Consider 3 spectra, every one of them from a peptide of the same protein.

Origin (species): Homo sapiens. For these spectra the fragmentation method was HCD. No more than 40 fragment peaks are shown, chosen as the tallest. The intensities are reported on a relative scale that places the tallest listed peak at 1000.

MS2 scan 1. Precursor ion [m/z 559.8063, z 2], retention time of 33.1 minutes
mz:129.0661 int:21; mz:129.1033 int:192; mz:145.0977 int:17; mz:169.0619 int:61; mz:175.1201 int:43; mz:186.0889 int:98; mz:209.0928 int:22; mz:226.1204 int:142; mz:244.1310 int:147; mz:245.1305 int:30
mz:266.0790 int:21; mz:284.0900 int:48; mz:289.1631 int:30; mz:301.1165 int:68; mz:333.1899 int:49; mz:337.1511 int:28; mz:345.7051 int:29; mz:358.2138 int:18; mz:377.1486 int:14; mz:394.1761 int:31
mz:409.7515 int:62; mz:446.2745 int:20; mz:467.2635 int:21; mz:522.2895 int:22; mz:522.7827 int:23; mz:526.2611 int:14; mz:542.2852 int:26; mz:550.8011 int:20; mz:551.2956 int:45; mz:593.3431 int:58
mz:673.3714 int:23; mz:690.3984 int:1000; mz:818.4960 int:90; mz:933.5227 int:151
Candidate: GQDKPFLSAR
Estimated confidence: confident
Fragment annotation: y1 = 175.1201, y3 = 333.1899, y4 = 446.2745, y5 = 593.3431, y6 = 690.3984, y6²⁺ = 345.7051, y7 = 818.4960, y7²⁺ = 409.7515, y8 = 933.5227, y8²⁺ = 467.2635, b2 = 186.0889, b3 = 301.1165, b5 = 526.2611, y6-NH3 = 673.3714, y9-H2O²⁺ = 522.2895, y9-NH3²⁺ = 522.7827, b2-NH3 = 169.0619, b3-NH3 = 284.0900, parent-H2O²⁺ = 550.8011, parent-NH3²⁺ = 551.2956, internal-DK = 244.1310, internal-PF = 245.1305, internal-PFL = 358.2138

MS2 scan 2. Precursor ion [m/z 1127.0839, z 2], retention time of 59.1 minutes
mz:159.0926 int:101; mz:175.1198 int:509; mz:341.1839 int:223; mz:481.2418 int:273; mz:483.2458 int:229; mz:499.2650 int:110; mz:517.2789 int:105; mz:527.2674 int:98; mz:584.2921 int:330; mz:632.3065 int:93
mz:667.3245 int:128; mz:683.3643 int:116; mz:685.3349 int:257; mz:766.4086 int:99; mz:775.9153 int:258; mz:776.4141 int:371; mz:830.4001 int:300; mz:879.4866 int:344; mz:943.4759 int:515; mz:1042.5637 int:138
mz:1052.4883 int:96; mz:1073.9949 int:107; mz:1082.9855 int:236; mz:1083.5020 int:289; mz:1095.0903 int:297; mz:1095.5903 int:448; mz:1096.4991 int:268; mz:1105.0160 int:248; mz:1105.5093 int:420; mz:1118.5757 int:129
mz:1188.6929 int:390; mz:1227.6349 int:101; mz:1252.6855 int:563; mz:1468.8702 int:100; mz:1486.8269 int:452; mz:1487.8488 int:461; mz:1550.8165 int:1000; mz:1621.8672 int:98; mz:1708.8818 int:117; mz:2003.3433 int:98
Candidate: SLTGWSAPSNPLVIM[Oxidation]VTGNHR
Estimated confidence: confident
Fragment annotation: y1 = 175.1198, y4 = 483.2458, y5 = 584.2921, y6 = 683.3643, y7 = 830.4001, y8 = 943.4759, y9 = 1042.5637, y11 = 1252.6855, y14 = 1550.8165, y14²⁺ = 775.9153, y15 = 1621.8672, y16 = 1708.8818, b6 = 632.3065, y8-CH4SO = 879.4866, y11-CH4SO = 1188.6929, y14-CH4SO = 1486.8269, b4-H2O = 341.1839, b5-H2O = 527.2674, b7-H2O = 685.3349, parent-NH3²⁺ = 1118.5757, Imm-W = 159.0926, y14²⁺+i = 776.4141

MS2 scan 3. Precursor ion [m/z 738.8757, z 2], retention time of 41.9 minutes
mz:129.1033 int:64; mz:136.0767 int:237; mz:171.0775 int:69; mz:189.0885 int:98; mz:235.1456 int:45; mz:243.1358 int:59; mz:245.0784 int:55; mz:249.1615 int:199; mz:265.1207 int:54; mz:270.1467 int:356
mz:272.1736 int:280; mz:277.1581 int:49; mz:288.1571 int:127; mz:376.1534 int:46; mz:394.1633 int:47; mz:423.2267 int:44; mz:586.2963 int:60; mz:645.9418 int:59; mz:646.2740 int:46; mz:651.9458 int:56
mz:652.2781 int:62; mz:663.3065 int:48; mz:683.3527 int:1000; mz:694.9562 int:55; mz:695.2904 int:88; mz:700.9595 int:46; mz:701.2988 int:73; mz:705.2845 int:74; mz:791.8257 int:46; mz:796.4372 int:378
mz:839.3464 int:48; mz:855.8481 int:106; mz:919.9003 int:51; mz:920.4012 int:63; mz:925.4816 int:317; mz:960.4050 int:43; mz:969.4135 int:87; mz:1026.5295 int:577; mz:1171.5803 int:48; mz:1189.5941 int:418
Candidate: TSVYTELPNAEPR
Estimated confidence: confident
Fragment annotation: y2 = 272.1736, y5 = 586.2963, y6 = 683.3527, y7 = 796.4372, y8 = 925.4816, y9 = 1026.5295, y10 = 1189.5941, b2 = 189.0885, b3 = 288.1571, y10-H2O = 1171.5803, b2-H2O = 171.0775, b3-H2O = 270.1467, b6-H2O = 663.3065, internal-EL = 243.1358, internal-YT = 265.1207, internal-YTE-H2O = 376.1534, internal-YTE = 394.1633, Imm-Y = 136.0767

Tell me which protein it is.
Killer cell immunoglobulin-like receptor 3DL2 (KIR3DL2, P43630).

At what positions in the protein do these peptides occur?
GQDKPFLSAR (25-34), SLTGWSAPSNPLVIMVTGNHR (102-122), TSVYTELPNAEPR (425-437).

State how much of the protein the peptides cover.
In residues: 44 of 455, or 10%.